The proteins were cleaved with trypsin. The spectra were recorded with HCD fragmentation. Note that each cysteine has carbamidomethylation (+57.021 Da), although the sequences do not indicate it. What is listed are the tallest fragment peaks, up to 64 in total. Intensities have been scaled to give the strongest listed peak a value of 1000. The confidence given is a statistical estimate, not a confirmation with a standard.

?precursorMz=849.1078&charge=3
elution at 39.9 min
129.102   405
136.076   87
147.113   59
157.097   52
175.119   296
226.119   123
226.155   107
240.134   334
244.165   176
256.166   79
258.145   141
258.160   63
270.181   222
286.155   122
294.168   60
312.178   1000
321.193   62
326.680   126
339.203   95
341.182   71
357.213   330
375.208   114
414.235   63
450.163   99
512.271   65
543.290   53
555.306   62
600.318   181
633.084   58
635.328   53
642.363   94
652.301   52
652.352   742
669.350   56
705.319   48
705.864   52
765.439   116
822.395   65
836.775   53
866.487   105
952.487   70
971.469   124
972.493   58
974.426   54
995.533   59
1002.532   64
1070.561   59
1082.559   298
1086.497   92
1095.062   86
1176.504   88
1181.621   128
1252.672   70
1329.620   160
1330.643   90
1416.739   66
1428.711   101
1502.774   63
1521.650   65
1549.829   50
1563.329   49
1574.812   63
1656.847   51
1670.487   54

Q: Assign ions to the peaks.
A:
y1 +R 175.119
y2 +H 312.178
y4 +KD 555.306
y5 +P 652.352
y5^2+ 326.680
y6 +I 765.439
y7 +T 866.487
y8 +E 995.533
y9 +S 1082.559
y10 +V 1181.621
y11 +A 1252.672
y13 +SY 1502.774
y17^2+ 952.487
y19^2+ +WV 1095.062
b2 +EK 258.145
b3 +V 357.213
b4 +W 543.290
b5 +V 642.363
y2-H2O 294.168
y5-NH3 635.328
b2-H2O 240.134
b3-H2O 339.203
int. PK 226.155
int. VW-CO 258.160
int. VW 286.155
int. PKD 341.182
immonium Y 136.076

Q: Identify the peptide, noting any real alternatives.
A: EKVWVSDKASYAVSETIPKDHR (0.99)

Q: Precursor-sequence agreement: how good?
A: Error +1.7 ppm vs. calculated m/z 849.1064.

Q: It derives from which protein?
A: Xaa-Pro aminopeptidase 1 (XPNPEP1, Q9NQW7), residues 286 to 307.